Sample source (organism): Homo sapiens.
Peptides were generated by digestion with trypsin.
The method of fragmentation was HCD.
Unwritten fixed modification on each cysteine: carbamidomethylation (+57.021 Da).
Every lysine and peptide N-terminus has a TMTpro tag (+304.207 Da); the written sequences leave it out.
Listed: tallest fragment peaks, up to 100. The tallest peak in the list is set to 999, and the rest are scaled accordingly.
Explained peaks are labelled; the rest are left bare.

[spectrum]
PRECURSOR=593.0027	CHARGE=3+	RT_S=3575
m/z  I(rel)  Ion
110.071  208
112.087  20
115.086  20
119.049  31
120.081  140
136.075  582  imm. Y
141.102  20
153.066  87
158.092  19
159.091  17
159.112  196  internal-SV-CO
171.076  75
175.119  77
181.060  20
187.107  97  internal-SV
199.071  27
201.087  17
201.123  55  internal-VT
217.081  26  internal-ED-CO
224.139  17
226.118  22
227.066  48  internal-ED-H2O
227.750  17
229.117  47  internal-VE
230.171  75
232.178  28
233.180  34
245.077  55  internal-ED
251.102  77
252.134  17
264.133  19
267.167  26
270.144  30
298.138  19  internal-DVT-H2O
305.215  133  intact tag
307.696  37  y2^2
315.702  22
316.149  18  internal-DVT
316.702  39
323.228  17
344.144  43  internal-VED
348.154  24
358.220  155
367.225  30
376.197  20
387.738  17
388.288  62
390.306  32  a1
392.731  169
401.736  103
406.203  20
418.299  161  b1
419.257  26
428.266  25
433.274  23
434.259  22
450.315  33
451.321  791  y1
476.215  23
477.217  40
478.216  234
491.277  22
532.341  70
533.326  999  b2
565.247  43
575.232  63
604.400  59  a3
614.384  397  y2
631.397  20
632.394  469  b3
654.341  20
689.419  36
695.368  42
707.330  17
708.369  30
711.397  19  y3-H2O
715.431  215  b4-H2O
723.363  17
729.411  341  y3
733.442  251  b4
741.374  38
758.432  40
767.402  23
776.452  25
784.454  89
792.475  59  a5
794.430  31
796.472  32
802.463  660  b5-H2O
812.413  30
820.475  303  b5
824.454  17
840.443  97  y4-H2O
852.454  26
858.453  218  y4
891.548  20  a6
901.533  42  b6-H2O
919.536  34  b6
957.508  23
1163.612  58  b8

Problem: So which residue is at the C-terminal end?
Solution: Lysine, symbol K.

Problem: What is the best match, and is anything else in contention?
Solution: LDVTSVEDYK
Reliability: 0.99

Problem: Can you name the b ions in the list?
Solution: b1, b2, b3, b4, b5, b6 and b8.

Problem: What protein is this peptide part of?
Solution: T-complex protein 1 subunit epsilon (CCT5, P48643), residues 266 to 275.

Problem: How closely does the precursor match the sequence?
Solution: Expected m/z 593.0007; deviation +3.4 ppm.

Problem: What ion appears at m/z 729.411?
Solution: m/z 729.411 is y3: the last 3 residues (DYK), charge 1+.